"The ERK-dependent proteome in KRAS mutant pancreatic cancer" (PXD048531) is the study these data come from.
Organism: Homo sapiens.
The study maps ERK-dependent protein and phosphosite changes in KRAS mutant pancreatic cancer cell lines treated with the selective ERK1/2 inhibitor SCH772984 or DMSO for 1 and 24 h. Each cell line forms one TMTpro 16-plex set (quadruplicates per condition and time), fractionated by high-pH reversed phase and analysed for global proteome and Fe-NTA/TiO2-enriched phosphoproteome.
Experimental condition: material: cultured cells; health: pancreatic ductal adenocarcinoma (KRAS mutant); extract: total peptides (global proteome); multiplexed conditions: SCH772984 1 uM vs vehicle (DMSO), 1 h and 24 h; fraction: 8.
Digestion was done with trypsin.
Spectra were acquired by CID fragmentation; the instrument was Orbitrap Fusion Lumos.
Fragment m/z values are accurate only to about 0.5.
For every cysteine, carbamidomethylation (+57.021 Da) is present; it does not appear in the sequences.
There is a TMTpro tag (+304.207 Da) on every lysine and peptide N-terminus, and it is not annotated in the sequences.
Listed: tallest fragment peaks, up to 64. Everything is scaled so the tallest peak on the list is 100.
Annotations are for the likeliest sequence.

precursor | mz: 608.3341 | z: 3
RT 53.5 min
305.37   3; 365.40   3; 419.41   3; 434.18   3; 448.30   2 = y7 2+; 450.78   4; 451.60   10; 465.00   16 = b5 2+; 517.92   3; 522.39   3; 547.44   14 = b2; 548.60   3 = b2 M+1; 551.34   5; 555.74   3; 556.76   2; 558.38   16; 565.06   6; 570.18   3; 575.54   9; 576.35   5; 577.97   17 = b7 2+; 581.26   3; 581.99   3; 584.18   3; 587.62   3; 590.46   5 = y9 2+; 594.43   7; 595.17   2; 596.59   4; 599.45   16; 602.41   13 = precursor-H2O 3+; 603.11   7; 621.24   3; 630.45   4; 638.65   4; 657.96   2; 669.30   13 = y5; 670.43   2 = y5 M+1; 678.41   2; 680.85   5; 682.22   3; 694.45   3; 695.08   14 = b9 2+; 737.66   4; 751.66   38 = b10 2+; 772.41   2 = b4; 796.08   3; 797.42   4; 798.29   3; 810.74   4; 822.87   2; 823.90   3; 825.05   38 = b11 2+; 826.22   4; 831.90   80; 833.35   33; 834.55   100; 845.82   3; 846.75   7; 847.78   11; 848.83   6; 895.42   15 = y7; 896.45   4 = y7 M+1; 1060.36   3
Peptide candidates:
#1 NQPQRPESFLFR: 99%
Molecular formula: C76[13C]7H128N22[15N]2O22; Theoretical neutral mass: 1821.9811 Da; Precursor mass error: -0.3 ppm; Matched intensity: 32%; Bond coverage: 8 of 11; Source protein: DISP complex protein LRCH3 (LRCH3, Q96II8); Organism: Homo sapiens; Residues whose order the peaks leave open: N1-Q2, P6-E7, S8-F9